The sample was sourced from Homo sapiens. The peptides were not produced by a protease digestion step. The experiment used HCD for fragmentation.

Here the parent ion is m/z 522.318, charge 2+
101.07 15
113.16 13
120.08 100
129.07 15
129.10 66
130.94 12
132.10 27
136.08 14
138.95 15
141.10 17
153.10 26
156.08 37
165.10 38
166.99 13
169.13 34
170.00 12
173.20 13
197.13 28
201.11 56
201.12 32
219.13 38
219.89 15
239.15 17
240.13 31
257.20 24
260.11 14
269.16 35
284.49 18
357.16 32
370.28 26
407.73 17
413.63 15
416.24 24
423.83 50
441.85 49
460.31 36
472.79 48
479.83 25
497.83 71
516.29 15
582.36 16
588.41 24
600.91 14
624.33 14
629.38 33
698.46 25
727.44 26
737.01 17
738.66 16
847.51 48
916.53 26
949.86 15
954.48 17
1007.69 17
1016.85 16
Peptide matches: {"VPMQKKLSL": "99%"}
Calculated monoisotopic mass: 1042.6209 Da
Explained intensity: 27%
Protein's organism: Homo sapiens
Stretches of unproven order: M3-Q4, K6-L7
Peaks accounted for:
y1 +L: 132.10
y2 +S: 219.13
y4 +KL: 460.31
y5 +K: 588.41
y7 +MQ: 847.51
y8^2+ +P: 472.79
b2 +VP: 197.13
y2-H2O: 201.12
y6-H2O: 698.46
a2: 169.13
PMQ internal: 357.16
KKL internal: 370.28
Imm-Q: 101.07